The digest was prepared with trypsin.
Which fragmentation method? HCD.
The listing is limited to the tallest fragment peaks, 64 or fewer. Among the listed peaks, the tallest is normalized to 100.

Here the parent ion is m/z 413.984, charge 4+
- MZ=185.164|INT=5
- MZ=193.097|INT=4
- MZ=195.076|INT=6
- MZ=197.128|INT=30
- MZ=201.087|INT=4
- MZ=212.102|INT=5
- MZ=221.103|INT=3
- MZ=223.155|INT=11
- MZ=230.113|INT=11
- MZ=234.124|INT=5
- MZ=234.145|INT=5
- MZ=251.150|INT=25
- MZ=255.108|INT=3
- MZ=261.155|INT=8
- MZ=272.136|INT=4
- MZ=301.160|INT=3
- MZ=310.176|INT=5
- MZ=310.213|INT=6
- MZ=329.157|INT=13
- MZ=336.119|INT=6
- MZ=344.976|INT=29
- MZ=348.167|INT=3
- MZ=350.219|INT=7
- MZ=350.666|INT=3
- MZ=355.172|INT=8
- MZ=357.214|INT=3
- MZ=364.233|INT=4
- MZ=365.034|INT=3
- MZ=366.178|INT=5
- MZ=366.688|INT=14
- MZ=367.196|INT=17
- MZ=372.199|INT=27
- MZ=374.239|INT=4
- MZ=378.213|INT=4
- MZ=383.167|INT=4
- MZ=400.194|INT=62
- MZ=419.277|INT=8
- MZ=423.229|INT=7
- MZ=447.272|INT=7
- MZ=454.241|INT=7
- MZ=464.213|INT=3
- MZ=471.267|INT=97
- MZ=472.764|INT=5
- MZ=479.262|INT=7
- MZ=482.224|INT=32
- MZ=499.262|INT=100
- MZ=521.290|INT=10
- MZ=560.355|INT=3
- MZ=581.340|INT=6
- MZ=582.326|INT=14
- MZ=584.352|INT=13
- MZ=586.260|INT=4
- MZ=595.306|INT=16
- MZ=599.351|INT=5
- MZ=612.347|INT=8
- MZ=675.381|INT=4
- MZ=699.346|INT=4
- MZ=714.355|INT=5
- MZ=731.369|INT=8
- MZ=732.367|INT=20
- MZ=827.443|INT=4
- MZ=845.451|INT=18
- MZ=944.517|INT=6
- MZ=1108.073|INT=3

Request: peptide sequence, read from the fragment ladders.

Precursor m/z = 413.984, charge = 4+, neutral mass = 1651.907 Da.

The y ladder begins at 19.018 (water plus a proton) and is read from the C-terminus:
y2 310.176: +291.158 = possibly K + Y (order not shown)
y3 367.196: +57.020 = G
y4 482.224: +115.028 = a gap consistent with D
y5 595.306: +113.082 = L/I
y6 732.367: +137.061 = H
y7 845.451: +113.084 = L/I
y8 944.517: +99.066 = V
Step from the last y ion to MH+: 708.40 = unidentified residues

b ions: N-terminus first, starting mass one proton (1.007):
b2 272.136: +271.129 = possibly D + R (order not shown)
b3 329.157: +57.021 = G
b4 400.194: +71.037 = A
b5 499.262: +99.068 = V
b6 612.347: +113.085 = L/I

From b 612.347, y 944.517 and the neutral mass: 97.06 = P

What the steps support is (271.129 Da)GAVLPVLHL(115.028 Da)G(291.158 Da); they leave the rest open. L stands for leucine or isoleucine, which have the same mass.

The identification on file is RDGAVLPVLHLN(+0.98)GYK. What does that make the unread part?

- RD: calculated 271.128, observed 271.129
- N(+0.98): calculated 115.027, observed 115.028
- YK: calculated 291.158, observed 291.158
Its calculated mass is 1651.905 Da, and the precursor gives 1651.907.

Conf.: 99%
Peak labels:
mz,ion
197.128,internal-PV
223.155,internal-LH-CO
251.150,internal-LH
255.108,b2-NH3
272.136,b2
301.160,a3
310.176,y2
310.213,internal-VLP
329.157,b3
336.119,internal-N(+0.98)GY
350.219,internal-VLH
364.233,internal-LHL
366.178,internal-HLN(+0.98)
366.688,y6 2+
367.196,y3
372.199,a4
383.167,b4-NH3
400.194,b4
423.229,y7 2+
447.272,internal-PVLH
464.213,y4-H2O
471.267,a5
472.764,y8 2+
479.262,internal-LHLN(+0.98)
482.224,y4
499.262,b5
521.290,y9 2+
560.355,internal-PVLHL
584.352,a6
595.306,y5
612.347,b6
675.381,internal-PVLHLN(+0.98)
732.367,y6
845.451,y7
944.517,y8